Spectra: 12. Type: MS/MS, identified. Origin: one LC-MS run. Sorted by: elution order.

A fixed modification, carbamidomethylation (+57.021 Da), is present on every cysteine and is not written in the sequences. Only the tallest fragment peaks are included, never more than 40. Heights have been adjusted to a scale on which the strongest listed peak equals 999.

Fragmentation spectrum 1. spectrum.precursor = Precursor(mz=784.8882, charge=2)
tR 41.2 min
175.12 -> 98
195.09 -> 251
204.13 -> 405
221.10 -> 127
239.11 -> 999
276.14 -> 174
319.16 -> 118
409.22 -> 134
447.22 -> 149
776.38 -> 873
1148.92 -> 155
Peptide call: HTVAQANATLDENGK (0.90)
Assignments: 204.13 -> y2+ | 221.10 -> b2-H2O+ | 239.11 -> b2+ | 409.22 -> b4+ | 447.22 -> y4+ | 776.38 -> y7+

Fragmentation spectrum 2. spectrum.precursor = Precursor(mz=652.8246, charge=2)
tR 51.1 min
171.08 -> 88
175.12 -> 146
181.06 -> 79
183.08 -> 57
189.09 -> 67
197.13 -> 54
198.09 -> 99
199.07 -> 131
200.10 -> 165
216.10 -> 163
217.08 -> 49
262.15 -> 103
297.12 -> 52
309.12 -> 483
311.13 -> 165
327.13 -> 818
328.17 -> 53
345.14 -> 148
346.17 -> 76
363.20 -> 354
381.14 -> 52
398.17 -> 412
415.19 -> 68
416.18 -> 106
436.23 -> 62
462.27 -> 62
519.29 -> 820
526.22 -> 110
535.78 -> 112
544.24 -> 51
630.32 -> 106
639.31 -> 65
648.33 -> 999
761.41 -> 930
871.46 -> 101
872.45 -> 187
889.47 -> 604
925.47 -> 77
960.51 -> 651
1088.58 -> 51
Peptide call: ESQAQIEGVTSR (0.99)
Assignments: 175.12 -> y1+ | 189.09 -> a2+ | 198.09 -> SQ-H2O internal | 199.07 -> b2-H2O+ | 200.10 -> QA internal | 216.10 -> SQ internal | 217.08 -> b2+ | 262.15 -> y2+ | 327.13 -> b3-H2O+ | 345.14 -> b3+ | 346.17 -> y3-NH3+ | 363.20 -> y3+ | 398.17 -> b4-H2O+ | 415.19 -> SQAQ internal | 416.18 -> b4+ | 436.23 -> y8-H2O++ | 462.27 -> y4+ | 519.29 -> y5+ | 526.22 -> b5-H2O+ | 535.78 -> y10-H2O++ | 544.24 -> b5+ | 630.32 -> y6-H2O+ | 639.31 -> b6-H2O+ | 648.33 -> y6+ | 761.41 -> y7+ | 871.46 -> y8-H2O+ | 872.45 -> y8-NH3+ | 889.47 -> y8+ | 960.51 -> y9+ | 1088.58 -> y10+

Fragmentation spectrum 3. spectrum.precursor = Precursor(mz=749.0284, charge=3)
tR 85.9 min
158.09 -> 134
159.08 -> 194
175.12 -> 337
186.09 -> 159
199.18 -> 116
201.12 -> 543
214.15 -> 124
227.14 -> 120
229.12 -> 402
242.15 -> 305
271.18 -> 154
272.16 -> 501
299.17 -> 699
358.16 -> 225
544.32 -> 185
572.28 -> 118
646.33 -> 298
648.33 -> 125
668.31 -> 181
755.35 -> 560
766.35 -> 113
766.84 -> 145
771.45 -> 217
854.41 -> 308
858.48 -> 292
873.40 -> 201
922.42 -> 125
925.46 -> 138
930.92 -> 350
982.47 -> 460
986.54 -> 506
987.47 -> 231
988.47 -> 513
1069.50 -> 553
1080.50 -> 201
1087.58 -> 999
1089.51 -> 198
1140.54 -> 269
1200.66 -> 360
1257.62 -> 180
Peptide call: TGLIDTISSMHTPQDEESKR (0.90)
Assignments: 158.09 -> y1-NH3+ | 159.08 -> b2+ | 175.12 -> y1+ | 272.16 -> b3+ | 648.33 -> y5+ | 766.35 -> y13++ | 873.40 -> y15++ | 930.92 -> y16++ | 987.47 -> y17++ | 988.47 -> y8+ | 1089.51 -> y9+ | 1257.62 -> b12+
Probably mixed in: NALITGASGGIGGAIAR/2 at m/z 749.92, with 186.09 -> b2+ | 299.17 -> b3+ | 544.32 -> y6+ | 771.45 -> y9+ | 858.48 -> y10+ | 986.54 -> y12+ | 1087.58 -> y13+ | 1200.66 -> y14+

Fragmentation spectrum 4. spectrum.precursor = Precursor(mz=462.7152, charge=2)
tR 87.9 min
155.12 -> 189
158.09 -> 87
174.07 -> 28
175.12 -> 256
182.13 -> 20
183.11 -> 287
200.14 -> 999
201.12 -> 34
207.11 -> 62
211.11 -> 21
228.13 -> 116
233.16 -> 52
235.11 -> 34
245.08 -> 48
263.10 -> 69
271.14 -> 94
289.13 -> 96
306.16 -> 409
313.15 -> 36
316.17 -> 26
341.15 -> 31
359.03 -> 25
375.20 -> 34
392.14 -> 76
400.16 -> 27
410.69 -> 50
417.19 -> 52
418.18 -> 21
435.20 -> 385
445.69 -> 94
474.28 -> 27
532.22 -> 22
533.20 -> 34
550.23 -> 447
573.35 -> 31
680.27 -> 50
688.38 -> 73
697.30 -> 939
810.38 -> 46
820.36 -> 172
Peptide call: NLFDEMR (0.99)
Assignments: 158.09 -> y1-NH3+ | 175.12 -> y1+ | 200.14 -> a2+ | 211.11 -> b2-NH3+ | 228.13 -> b2+ | 235.11 -> FD-CO internal | 245.08 -> DE internal | 263.10 -> FD internal | 289.13 -> y2-NH3+ | 306.16 -> y2+ | 375.20 -> b3+ | 392.14 -> FDE internal | 417.19 -> y3-H2O+ | 435.20 -> y3+ | 532.22 -> y4-H2O+ | 533.20 -> y4-NH3+ | 550.23 -> y4+ | 680.27 -> y5-NH3+ | 697.30 -> y5+ | 810.38 -> y6+

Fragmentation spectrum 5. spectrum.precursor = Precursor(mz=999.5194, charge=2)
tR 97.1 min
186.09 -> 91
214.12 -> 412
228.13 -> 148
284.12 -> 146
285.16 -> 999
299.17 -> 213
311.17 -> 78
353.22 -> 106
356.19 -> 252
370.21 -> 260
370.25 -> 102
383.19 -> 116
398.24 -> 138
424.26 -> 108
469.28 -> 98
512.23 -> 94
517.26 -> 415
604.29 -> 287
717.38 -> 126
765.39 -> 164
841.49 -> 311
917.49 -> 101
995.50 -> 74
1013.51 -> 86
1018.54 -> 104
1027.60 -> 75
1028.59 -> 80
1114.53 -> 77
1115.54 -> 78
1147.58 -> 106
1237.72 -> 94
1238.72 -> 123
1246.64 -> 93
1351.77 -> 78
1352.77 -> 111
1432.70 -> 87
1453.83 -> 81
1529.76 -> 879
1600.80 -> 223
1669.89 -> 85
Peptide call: VNAIAPGEVETSILSPGTDK (0.99)
Assignments: 186.09 -> NA internal | 214.12 -> b2+ | 284.12 -> PGE internal | 285.16 -> b3+ | 299.17 -> NAI internal | 353.22 -> AIAP internal | 370.21 -> NAIA internal | 370.25 -> a4+ | 383.19 -> PGEV internal | 398.24 -> b4+ | 469.28 -> b5+ | 512.23 -> PGEVE internal | 517.26 -> y5+ | 604.29 -> y6+ | 717.38 -> y7+ | 765.39 -> y15++ | 917.49 -> y9+ | 1018.54 -> y10+ | 1147.58 -> y11+ | 1246.64 -> y12+ | 1432.70 -> y14+ | 1529.76 -> y15+ | 1600.80 -> y16+
Probably mixed in: GAVVTDTGGPISVPVGAATLGR/2 at m/z 998.04, with 228.13 -> b3+ | 841.49 -> y9+ | 1237.72 -> y13+ | 1351.77 -> y15+

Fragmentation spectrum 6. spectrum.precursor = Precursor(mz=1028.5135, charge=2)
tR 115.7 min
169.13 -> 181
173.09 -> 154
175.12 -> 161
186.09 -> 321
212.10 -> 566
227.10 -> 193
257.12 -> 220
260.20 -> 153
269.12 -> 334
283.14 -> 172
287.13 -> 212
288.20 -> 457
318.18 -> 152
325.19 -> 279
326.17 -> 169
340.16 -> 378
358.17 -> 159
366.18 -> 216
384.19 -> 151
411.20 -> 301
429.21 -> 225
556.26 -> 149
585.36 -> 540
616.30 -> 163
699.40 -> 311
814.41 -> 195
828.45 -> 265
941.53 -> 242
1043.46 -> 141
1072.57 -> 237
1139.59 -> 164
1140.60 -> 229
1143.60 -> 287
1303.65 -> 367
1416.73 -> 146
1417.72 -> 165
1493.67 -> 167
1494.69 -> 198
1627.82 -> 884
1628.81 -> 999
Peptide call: GQTAAPNLCAMLENPEVLK (0.99)
Assignments: 173.09 -> TA internal | 186.09 -> b2+ | 212.10 -> PN internal | 227.10 -> PE internal | 260.20 -> y2+ | 269.12 -> b3-H2O+ | 283.14 -> APN internal | 287.13 -> b3+ | 325.19 -> PNL internal | 326.17 -> PEV internal | 340.16 -> b4-H2O+ | 358.17 -> b4+ | 411.20 -> b5-H2O+ | 429.21 -> b5+ | 556.26 -> PNLCA internal | 585.36 -> y5+ | 699.40 -> y6+ | 814.41 -> y14++ | 828.45 -> y7+ | 941.53 -> y8+ | 1072.57 -> y9+ | 1143.60 -> y10+ | 1303.65 -> y11+ | 1416.73 -> y12+ | 1417.72 -> y12+ isotope | 1627.82 -> y14+ | 1628.81 -> y14+ isotope

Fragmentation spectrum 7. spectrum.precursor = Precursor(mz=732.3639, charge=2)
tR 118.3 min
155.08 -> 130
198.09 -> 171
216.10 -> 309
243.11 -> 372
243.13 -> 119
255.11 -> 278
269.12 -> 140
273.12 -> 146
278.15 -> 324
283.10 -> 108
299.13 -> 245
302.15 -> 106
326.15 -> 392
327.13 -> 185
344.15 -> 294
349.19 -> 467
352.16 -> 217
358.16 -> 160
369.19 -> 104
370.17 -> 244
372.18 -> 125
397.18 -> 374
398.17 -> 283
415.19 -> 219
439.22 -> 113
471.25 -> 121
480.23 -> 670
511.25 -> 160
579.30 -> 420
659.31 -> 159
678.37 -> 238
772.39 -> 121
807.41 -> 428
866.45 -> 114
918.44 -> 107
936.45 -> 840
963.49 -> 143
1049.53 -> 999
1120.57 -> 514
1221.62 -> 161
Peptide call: AGNTALEEVVMAMK (0.99)
Assignments: 198.09 -> NT-H2O internal | 216.10 -> NT internal | 243.11 -> b3+ | 243.13 -> LE internal | 255.11 -> GNT-H2O internal | 273.12 -> GNT internal | 278.15 -> y2+ | 302.15 -> VMA internal | 326.15 -> b4-H2O+ | 327.13 -> b4-NH3+ | 344.15 -> b4+ | 349.19 -> y3+ | 358.16 -> EEV internal | 372.18 -> LEE internal | 397.18 -> b5-H2O+ | 398.17 -> b5-NH3+ | 415.19 -> b5+ | 471.25 -> LEEV internal | 480.23 -> y4+ | 511.25 -> b6-NH3+ | 579.30 -> y5+ | 678.37 -> y6+ | 807.41 -> y7+ | 918.44 -> y8-H2O+ | 936.45 -> y8+ | 1049.53 -> y9+ | 1120.57 -> y10+ | 1221.62 -> y11+

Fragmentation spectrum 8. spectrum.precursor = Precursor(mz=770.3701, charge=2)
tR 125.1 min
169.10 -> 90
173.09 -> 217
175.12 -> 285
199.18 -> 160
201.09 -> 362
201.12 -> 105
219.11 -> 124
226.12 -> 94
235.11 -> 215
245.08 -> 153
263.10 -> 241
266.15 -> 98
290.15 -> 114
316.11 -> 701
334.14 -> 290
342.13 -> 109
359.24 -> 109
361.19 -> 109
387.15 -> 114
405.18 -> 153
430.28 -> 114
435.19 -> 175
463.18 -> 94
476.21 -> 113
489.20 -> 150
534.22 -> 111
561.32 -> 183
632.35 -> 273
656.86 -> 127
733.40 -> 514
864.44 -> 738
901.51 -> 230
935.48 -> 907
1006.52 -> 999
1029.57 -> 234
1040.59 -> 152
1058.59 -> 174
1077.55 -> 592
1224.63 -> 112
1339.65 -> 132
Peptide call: AEDFAAAMTAMAALR (0.99)
Assignments: 173.09 -> a2+ | 175.12 -> y1+ | 201.09 -> b2+ | 219.11 -> FA internal | 235.11 -> DF-CO internal | 245.08 -> ED internal | 263.10 -> DF internal | 290.15 -> FAA internal | 316.11 -> b3+ | 334.14 -> DFA internal | 359.24 -> y3+ | 361.19 -> FAAA internal | 405.18 -> DFAA internal | 430.28 -> y4+ | 435.19 -> a4+ | 463.18 -> b4+ | 534.22 -> b5+ | 561.32 -> y5+ | 632.35 -> y6+ | 733.40 -> y7+ | 864.44 -> y8+ | 935.48 -> y9+ | 1006.52 -> y10+ | 1077.55 -> y11+ | 1224.63 -> y12+ | 1339.65 -> y13+

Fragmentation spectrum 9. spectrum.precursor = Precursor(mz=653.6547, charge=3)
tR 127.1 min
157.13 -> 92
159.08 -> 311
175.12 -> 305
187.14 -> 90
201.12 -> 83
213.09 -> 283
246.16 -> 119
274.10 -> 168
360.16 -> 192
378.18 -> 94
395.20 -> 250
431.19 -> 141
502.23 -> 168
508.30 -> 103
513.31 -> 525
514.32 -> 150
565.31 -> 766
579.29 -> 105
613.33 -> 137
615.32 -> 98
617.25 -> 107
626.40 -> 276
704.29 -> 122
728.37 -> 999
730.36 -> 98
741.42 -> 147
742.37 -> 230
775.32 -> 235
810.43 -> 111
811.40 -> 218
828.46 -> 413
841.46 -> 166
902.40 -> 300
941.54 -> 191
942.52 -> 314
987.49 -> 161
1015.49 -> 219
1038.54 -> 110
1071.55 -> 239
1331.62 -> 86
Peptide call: SADPDFAAIETLYGIGYR (0.99)
Assignments: 159.08 -> b2+ | 175.12 -> y1+ | 213.09 -> DP internal | 274.10 -> b3+ | 360.16 -> PDF internal | 378.18 -> y3-NH3+ | 395.20 -> y3+ | 431.19 -> PDFA internal | 502.23 -> PDFAA internal | 565.31 -> y5+ | 704.29 -> b7+ | 728.37 -> y6+ | 775.32 -> b8+ | 841.46 -> y7+ | 1071.55 -> y9+
Probably mixed in: RLDEVECIISDLPGIAR/3 at m/z 652.68, with 246.16 -> y2+ | 513.31 -> y5+ | 613.33 -> b5+ | 626.40 -> y6+ | 741.42 -> y7+ | 742.37 -> b6+ | 828.46 -> y8+ | 902.40 -> b7+ | 941.54 -> y9+ | 1015.49 -> b8+

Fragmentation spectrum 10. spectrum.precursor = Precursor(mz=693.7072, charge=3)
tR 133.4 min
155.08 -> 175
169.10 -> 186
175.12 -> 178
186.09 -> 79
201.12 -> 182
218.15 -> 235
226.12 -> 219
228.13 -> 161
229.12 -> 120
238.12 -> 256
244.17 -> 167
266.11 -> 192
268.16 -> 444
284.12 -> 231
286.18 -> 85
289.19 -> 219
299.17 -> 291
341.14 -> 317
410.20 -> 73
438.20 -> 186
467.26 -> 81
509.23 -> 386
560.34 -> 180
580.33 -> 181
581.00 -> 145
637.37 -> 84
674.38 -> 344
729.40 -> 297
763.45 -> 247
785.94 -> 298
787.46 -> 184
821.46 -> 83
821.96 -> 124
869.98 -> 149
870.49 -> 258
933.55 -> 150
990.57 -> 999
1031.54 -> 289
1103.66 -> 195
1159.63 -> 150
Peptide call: [Gln->pyro-Glu]-QTAGPALNALKDEINSALAAK (0.99)
Assignments: 155.08 -> GP internal | 169.10 -> PA internal | 186.09 -> NA internal | 201.12 -> y2-NH3+ | 218.15 -> y2+ | 226.12 -> AGP internal | 228.13 -> LN internal | 266.11 -> b3-H2O+ | 284.12 -> b3+ | 289.19 -> y3+ | 299.17 -> ALN internal | 341.14 -> b4+ | 410.20 -> a5+ | 438.20 -> b5+ | 467.26 -> PALNA internal | 509.23 -> b6+ | 560.34 -> y6+ | 674.38 -> y7+ | 729.40 -> y14++ | 785.94 -> y15++ | 787.46 -> y8+ | 821.46 -> y16++ | 821.96 -> y16++ isotope | 869.98 -> y17++ | 870.49 -> y17++ isotope | 1031.54 -> y10+ | 1159.63 -> y11+

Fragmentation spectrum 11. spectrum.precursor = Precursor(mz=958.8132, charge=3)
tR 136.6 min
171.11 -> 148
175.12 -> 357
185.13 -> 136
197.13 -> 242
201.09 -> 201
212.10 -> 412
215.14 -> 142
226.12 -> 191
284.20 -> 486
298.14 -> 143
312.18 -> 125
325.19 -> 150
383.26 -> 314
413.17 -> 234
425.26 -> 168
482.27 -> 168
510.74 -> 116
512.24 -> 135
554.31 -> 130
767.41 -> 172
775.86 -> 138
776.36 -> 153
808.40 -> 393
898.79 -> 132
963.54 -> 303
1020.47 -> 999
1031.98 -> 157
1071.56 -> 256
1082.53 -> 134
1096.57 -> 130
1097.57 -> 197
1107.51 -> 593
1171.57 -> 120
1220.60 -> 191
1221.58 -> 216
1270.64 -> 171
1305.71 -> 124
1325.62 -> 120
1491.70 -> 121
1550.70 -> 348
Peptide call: GIIVLSGNDACAVIAEALSPDGTEAGFAR (0.90)
Assignments: 171.11 -> b2+ | 175.12 -> y1+ | 185.13 -> IA internal | 201.09 -> AE internal | 284.20 -> b3+ | 383.26 -> b4+ | 510.74 -> y10++ | 808.40 -> y8+ | 1020.47 -> y10+ | 1082.53 -> b11-H2O+ | 1107.51 -> y11+ | 1171.57 -> b12+ | 1220.60 -> y12+ | 1270.64 -> b13+ | 1491.70 -> y15+

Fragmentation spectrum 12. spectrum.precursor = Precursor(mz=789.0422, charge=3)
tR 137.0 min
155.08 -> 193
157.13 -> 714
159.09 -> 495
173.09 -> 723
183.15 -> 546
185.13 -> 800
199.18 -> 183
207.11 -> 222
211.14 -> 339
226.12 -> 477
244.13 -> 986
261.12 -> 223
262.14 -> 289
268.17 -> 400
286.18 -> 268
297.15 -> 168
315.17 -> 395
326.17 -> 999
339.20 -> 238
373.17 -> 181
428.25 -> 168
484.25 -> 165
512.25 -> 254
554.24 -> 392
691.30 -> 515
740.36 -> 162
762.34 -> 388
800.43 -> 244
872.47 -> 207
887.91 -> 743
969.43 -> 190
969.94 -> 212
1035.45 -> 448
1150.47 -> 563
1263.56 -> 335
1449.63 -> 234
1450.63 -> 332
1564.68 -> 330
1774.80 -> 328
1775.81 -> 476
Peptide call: IATAAYPLDWLDSWAHYEDK (0.99)
Assignments: 155.08 -> AT-H2O internal | 157.13 -> a2+ | 159.09 -> immonium W | 173.09 -> AT internal | 183.15 -> PL-CO internal | 185.13 -> b2+ | 211.14 -> PL internal | 244.13 -> y2-H2O+ | 261.12 -> YP internal | 262.14 -> y2+ | 268.17 -> b3-H2O+ | 286.18 -> b3+ | 315.17 -> ATAA internal | 326.17 -> PLD internal | 339.20 -> b4-H2O+ | 373.17 -> y3-H2O+ | 428.25 -> b5+ | 512.25 -> PLDW internal | 554.24 -> y4+ | 691.30 -> y5+ | 740.36 -> PLDWLD internal | 762.34 -> y6+ | 887.91 -> y14++ | 969.43 -> y15++ | 1035.45 -> y8+ | 1150.47 -> y9+ | 1263.56 -> y10+ | 1449.63 -> y11+ | 1450.63 -> y11+ isotope | 1564.68 -> y12+ | 1774.80 -> y14+ | 1775.81 -> y14+ isotope

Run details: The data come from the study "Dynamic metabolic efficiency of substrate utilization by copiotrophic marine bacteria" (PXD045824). Organisms in this study: Alteromonas macleodii and Ruegeria pomeroyi DSS-3. Two copiotrophic marine bacteria, Ruegeria pomeroyi DSS-3 and Alteromonas macleodii MIT1002, were grown in batch culture on glucose, acetate, or both at equal carbon equivalents. Growth, uptake, respiration and gene and protein expression were followed through the growth cycle to understand determinants of bacterial growth and carbon use efficiency. Proteomes of biological triplicates were measured by label-free LC-MS/MS. Experimental condition: strain: DSS-3; material: cells; medium: acetate. Enzyme: trypsin. Measured on Orbitrap Fusion.